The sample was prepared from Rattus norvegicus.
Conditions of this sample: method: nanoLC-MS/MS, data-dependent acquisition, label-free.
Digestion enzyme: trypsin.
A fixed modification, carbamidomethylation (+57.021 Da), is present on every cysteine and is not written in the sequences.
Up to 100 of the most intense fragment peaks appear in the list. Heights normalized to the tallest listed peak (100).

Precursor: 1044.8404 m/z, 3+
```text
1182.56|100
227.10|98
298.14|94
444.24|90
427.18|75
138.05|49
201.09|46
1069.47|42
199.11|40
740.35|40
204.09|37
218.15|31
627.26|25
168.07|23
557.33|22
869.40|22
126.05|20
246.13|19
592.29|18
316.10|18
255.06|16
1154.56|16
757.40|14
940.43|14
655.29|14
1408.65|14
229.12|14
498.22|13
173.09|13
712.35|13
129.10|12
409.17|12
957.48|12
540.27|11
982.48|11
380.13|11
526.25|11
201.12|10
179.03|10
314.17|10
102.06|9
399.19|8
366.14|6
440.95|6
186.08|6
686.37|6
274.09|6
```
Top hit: AELPEREDELPEAEVELPEAEAELPEAK
Confidence: confident, 99%
Modified residues: none; Precursor error: -1.3 ppm; Matched intensity: 76%; From protein: Peptidase inhibitor 16 (Pi16, D3ZGM7); Protein positions: 473-500; Neutral mass: 3131.499 Da
Peaks accounted for: 102.06 Imm-E | 129.10 y1-H2O | 173.09 a2 | 199.11 PE-CO internal | 201.09 b2 | 201.12 y2-NH3 | 218.15 y2 | 227.10 PE internal | 229.12 EV internal | 298.14 PEA internal | 314.17 b3 | 427.18 PEAE internal | 444.24 y4 | 498.22 PEAEA internal | 526.25 PEAEV internal | 540.27 b5 | 557.33 y5 | 592.29 y11++ | 627.26 PEAEAE internal | 655.29 PEAEVE internal | 686.37 y6 | 740.35 b13++ | 757.40 y7 | 940.43 b8 | 957.48 y9 | 1069.47 b9 | 1154.56 y21++ | 1182.56 b10 | 1408.65 b12